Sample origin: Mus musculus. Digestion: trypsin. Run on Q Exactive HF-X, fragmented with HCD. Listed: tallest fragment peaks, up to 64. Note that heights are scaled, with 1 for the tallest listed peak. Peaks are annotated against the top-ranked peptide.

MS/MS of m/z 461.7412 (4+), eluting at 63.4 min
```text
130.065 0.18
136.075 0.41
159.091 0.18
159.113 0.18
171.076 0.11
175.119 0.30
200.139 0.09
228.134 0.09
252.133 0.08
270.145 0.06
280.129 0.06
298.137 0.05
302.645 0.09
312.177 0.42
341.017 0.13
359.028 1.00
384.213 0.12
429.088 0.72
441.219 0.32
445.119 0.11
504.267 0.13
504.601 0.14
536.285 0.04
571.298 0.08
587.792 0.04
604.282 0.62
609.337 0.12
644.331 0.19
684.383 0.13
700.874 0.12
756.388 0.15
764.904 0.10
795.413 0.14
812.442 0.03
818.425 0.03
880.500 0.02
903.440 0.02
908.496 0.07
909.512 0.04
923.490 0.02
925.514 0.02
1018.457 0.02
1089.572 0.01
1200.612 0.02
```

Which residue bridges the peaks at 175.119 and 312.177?
Observed difference: 137.058. Matching residue: histidine (H). Residue mass: 137.059.

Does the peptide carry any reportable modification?
No reportable modification.

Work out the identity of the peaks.
immonium Y (136.08) | immonium W (159.09) | y(1) (175.12) | int. VQ-CO (200.14) | int. VQ (228.13) | b(3)-H2O (298.14) | y(4)++ (302.65) | y(2) (312.18) | y(3) (441.22) | int. LRDW (571.30) | y(8)++ (587.79) | y(4) (604.28) | y(9)++ (644.33) | y(10)++ (700.87) | y(11)-NH3++ (756.39) | y(11)++ (764.90) | y(6) (903.44) | b(8)-H2O (923.49)

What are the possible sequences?
ESVQILRDWLYEHR
ID confidence: secure, 99%

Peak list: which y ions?
y1, y2, y3, y4, y6, y8, y9, y10 and y11.

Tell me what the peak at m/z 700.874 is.
mz=700.874; ion=y(10)++; description=the last 10 residues (ILRDWLYEHR), charge 2+